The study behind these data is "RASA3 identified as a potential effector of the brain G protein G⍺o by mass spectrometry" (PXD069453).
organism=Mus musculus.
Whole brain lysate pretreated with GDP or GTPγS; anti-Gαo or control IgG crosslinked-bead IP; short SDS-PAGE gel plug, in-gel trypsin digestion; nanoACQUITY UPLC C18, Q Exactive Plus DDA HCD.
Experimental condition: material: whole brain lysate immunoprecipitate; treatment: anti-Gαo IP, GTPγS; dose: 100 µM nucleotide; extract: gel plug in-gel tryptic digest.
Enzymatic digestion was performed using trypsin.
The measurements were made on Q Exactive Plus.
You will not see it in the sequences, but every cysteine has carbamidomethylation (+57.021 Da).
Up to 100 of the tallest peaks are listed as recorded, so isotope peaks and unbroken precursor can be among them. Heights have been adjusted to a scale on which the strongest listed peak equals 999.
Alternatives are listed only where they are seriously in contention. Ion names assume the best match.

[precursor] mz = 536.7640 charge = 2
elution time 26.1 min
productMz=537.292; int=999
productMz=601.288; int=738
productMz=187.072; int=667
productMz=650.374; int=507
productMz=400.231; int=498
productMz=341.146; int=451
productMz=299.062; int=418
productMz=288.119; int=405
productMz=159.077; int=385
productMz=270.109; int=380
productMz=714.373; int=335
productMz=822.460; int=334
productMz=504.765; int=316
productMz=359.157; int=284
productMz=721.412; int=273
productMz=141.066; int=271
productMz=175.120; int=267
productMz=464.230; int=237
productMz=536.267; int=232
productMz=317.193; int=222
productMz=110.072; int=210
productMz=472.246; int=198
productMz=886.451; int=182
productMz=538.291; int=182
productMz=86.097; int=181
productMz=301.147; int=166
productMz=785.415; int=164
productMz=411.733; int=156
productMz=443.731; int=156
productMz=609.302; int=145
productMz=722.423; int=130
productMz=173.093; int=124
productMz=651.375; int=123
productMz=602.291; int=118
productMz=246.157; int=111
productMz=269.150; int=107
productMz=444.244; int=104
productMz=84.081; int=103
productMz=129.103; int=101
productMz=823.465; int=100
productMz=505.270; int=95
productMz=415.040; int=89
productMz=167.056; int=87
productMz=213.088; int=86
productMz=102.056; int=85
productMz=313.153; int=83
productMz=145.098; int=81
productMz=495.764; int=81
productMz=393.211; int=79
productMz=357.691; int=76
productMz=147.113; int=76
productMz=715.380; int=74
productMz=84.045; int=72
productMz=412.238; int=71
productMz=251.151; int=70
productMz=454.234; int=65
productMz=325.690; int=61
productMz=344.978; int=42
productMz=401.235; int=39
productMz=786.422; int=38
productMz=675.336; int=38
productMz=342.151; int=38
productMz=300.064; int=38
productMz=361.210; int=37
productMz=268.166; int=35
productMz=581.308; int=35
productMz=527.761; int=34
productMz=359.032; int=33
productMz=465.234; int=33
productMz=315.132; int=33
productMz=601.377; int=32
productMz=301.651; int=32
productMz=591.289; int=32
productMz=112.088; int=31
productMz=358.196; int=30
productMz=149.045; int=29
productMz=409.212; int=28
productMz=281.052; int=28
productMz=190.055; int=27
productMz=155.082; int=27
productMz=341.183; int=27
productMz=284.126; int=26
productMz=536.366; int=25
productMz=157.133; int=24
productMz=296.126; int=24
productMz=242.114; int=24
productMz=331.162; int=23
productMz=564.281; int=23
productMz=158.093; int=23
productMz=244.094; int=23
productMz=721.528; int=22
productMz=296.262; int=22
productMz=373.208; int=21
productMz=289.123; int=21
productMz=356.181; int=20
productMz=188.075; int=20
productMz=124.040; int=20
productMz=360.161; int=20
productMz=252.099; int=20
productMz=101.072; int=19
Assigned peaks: 84.045 is E-H2O immonium, 86.097 is L/I immonium, 102.056 is E immonium, 110.072 is H immonium, 112.088 is R-NH3 immonium, 145.098 is TA-CO internal, 155.082 is TA-H2O internal, 158.093 is y1-NH3, 159.077 is a2, 173.093 is TA internal, 175.120 is y1, 187.072 is b2, 188.075 is b2 M+1, 246.157 is y2, 251.151 is LH internal, 269.150 is y5-CH4SO^2, 270.109 is b3-H2O, 288.119 is b3, 289.123 is b3 M+1, 301.147 is y5^2, 301.651 is y5^2 M+1, 317.193 is y3, 325.690 is y6-CH4SO^2, 331.162 is a4, 341.146 is b4-H2O, 342.151 is b4-H2O M+1, 357.691 is y6^2, 358.196 is y6^2 M+1, 359.157 is b4, 360.161 is b4 M+1, 361.210 is y7-CH4SO^2, 393.211 is y7^2, 400.231 is y4-CH4SO, 401.235 is y4-CH4SO M+1, 411.733 is y8-CH4SO^2, 412.238 is y8-CH4SO^2 M+1, 443.731 is y8^2, 444.244 is a5, 454.234 is b5-H2O, 464.230 is y4, 465.234 is y4 M+1, 472.246 is b5, 504.765 is p-CH4SO^2, 505.270 is p-CH4SO^2 M+1, 527.761 is p-H2O^2, 537.292 is y5-CH4SO, 538.291 is y5-CH4SO M+1, 581.308 is a6, 591.289 is b6-H2O, 601.288 is y5, 602.291 is y5 M+1, 609.302 is b6, 650.374 is y6-CH4SO, 651.375 is y6-CH4SO M+1, 714.373 is y6, 715.380 is y6 M+1, 721.412 is y7-CH4SO, 785.415 is y7, 786.422 is y7 M+1, 822.460 is y8-CH4SO, 823.465 is y8-CH4SO M+1, 886.451 is y8
Sequence: GETALHM(+15.99)AAR (0.99)
Modifications: oxidation on M7
Monoisotopic mass: 1071.5131 Da
Mass error: +0.3 ppm
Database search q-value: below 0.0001
Order not shown by the fragments: G1-E2